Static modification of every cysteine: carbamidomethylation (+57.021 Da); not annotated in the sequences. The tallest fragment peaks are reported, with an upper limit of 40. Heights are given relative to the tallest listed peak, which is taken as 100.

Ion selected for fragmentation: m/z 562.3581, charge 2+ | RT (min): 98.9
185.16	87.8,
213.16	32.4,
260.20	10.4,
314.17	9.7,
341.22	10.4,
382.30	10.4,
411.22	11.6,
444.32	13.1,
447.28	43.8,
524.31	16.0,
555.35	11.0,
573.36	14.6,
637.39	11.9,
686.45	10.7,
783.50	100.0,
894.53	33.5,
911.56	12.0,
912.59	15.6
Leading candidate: VIQPLEALLK 99%
Share of listed intensity explained: 94%
Cleavages seen: 6 of 9
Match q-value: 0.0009
Residues the ladder does not order: V1-I2, A7-L8, L9-K10
Peak annotations: a2 (185.16); b2 (213.16); y2 (260.20); internal LEA (314.17); b3 (341.22); internal PLEA (411.22); y4 (444.32); y8-H2O^2+ (447.28); internal PLEAL (524.31); y5-H2O (555.35); y5 (573.36); internal PLEALL (637.39); y6 (686.45); y7 (783.50); y8-NH3 (894.53); y8 (911.56)

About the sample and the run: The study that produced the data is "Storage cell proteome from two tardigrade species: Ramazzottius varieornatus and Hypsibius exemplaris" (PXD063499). The study covers Ramazzottius varieornatus and Hypsibius exemplaris. Storage cells from 100 starved adults per replicate isolated in HBSS, filtered (35 µm), processed with iST kit (lysis, trypsin digestion); nanoLC C18 120 min gradient, Orbitrap Exploris 480 with FAIMS (CV -45/-60), DDA HCD. Conditions of this sample: material: storage cells; treatment: starved 48 h. Enzyme: trypsin. The fragmentation method was HCD, and the measurements were made on Orbitrap Exploris 480.